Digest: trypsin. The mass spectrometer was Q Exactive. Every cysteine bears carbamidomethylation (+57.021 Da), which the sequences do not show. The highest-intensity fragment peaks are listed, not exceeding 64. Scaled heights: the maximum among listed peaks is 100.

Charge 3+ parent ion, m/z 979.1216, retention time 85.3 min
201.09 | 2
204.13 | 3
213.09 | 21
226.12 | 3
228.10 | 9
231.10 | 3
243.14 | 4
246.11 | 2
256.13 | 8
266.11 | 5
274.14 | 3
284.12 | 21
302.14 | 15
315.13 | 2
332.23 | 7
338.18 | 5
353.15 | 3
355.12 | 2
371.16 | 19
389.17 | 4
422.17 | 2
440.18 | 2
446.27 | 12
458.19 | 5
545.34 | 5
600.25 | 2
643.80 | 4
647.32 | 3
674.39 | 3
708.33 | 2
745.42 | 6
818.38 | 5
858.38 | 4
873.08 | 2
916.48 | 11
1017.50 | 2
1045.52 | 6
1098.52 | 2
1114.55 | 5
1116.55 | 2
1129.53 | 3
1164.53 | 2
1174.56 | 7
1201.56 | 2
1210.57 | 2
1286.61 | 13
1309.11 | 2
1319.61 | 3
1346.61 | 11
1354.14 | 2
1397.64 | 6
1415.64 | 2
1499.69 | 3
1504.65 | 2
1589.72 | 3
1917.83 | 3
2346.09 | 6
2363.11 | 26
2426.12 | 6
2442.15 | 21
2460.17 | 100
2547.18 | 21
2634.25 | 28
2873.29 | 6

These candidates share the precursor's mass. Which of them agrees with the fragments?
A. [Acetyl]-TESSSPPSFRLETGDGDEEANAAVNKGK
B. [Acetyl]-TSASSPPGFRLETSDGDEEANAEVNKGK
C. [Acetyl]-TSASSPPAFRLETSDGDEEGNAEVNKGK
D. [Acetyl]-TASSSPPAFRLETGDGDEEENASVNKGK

C
For the b and y ions, the match counts are 5 for A, 13 for B, 18 for C and 11 for D.

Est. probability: 99%
Annotated peaks: 2460.17 = y23; 2634.25 = y25; 2363.11 = y22; 2547.18 = y24; 2442.15 = y23-H2O; 284.12 = b3-H2O; 213.09 = b2-H2O; 371.16 = b4-H2O; 302.14 = b3; 446.27 = y4; 1346.61 = y13; 916.48 = y9; 228.10 = internal SAS-H2O; 1174.56 = y11; 332.23 = y3; 1045.52 = y10; 745.42 = y7; 2346.09 = y22-NH3; 545.34 = y5; 458.19 = b5-H2O; 243.14 = internal NK; 389.17 = b4; 231.10 = b2; 204.13 = y2; 1589.72 = b15; 674.39 = y6; 274.14 = a3; 1309.11 = y25-NH3²⁺; 315.13 = internal NAE; 246.11 = internal SAS; 201.09 = internal AE